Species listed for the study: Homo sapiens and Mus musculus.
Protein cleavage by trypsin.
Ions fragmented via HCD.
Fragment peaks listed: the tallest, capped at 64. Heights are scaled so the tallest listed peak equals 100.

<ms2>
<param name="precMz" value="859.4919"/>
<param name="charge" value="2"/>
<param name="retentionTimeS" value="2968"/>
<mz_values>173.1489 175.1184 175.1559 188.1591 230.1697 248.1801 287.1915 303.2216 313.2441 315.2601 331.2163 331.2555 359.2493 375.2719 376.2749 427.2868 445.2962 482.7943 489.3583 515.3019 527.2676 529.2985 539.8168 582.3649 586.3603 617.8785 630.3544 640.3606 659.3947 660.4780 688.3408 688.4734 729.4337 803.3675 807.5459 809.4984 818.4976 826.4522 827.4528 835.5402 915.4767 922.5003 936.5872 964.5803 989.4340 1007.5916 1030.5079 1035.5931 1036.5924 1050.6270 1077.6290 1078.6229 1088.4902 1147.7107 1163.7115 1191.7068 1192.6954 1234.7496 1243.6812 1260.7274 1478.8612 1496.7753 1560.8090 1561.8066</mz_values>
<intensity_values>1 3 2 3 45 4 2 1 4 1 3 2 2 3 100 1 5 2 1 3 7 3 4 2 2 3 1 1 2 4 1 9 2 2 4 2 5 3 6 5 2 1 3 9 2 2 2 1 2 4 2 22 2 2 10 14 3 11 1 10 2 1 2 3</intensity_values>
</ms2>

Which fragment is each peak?
376.2749 [y1 +K(tmt)] | 527.2676 [y2 +C(triox)] | 1030.5079 [y6] | 331.2163 [b1 +(tmt)-T] | 688.4734 [b2 +K(tmt)] | 835.5402 [b3 +F] | 964.5803 [b4 +E] | 482.7943 [b4(2+)] | 1078.6229 [b5 +N] | 539.8168 [b5(2+)] | 1191.7068 [b6 +L] | 359.2493 [y1-17] | 303.2216 [a1] | 660.4780 [a2] | 807.5459 [a3] | 936.5872 [a4] | 1050.6270 [a5] | 1163.7115 [a6] | 230.1697 [intact tag]

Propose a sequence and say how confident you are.
(tmt)-TK(tmt)FENLC(triox)K(tmt)
P(correct): 90%

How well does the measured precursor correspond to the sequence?
We calculate m/z 859.4917, so the error is +0.2 ppm.

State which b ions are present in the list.
b1, b2, b3, b4, b5 and b6.